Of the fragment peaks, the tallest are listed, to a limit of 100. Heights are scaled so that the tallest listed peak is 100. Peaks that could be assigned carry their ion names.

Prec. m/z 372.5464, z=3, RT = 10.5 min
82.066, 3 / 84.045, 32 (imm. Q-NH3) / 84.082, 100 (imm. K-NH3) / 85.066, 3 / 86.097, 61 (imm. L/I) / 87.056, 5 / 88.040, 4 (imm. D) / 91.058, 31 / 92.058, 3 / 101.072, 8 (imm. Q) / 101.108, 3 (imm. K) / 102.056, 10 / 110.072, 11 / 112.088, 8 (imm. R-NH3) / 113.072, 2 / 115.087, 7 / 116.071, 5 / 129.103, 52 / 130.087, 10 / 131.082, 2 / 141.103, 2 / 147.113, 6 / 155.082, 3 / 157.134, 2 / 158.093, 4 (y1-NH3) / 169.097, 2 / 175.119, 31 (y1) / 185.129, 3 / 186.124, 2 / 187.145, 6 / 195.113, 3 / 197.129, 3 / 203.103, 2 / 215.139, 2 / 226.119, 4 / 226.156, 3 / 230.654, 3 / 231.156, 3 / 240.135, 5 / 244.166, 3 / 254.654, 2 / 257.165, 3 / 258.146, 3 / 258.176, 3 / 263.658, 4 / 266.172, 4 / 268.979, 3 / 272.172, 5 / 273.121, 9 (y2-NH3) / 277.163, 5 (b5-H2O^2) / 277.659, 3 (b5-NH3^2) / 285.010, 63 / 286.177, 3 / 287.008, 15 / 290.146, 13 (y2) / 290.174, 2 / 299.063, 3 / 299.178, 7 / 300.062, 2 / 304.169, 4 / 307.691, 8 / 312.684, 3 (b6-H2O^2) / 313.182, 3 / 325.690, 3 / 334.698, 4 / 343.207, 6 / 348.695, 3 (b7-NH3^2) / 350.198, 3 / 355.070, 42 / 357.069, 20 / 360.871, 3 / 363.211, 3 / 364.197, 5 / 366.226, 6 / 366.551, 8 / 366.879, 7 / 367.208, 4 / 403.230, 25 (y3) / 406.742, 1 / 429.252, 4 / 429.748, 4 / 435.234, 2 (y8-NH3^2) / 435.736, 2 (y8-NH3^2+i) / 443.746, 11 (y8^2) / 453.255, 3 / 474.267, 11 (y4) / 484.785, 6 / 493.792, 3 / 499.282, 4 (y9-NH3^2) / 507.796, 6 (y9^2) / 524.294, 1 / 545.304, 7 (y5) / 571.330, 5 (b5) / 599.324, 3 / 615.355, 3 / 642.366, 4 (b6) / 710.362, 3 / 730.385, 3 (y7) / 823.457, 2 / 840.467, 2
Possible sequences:
* TKRGQAALDR (confidence 99%)
Modified residues: none
Mass error: -3.0 ppm
Matched intensity: 43%
Bonds covered: 8 of 9
Taxon: Homo sapiens
Measured neutral mass: 1114.617 Da
Order taken from the database: G4-Q5

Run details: The sample is from Homo sapiens. The protease used was trypsin. Tandem mass spectra were obtained on Q Exactive HF by means of HCD fragmentation.